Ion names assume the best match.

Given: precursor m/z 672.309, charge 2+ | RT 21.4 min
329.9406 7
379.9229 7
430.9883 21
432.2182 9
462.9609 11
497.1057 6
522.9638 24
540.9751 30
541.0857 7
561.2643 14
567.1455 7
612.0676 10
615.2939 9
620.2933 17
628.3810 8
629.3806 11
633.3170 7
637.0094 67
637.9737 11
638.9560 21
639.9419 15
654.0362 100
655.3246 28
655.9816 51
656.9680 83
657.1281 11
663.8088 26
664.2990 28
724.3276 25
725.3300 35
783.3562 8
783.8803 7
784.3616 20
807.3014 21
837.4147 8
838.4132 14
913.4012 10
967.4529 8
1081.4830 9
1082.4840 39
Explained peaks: {"y4": 432.2182, "y5": 561.2643, "y6": 724.3276, "y7": 837.4147, "y9": 1081.4830, "b5": 620.2933, "b6": 783.3562}
Assignment: VYDELYENGNK
Confidence in the match: 0.90
Mods: none; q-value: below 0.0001; Order taken from the database: V1-Y2, D3-E4, N8-K11

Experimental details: Material from Staphylococcus aureus was analysed. Recorded for this sample: strain: USA300 JE2; material: cells; medium: tryptic soy agar with 100 mM MgCl2; time: 24 h growth; extract: streptavidin enrichment of probe-labelled proteins. Proteolysis was carried out with trypsin. Fragmentation by CID; spectra measured on LTQ Orbitrap.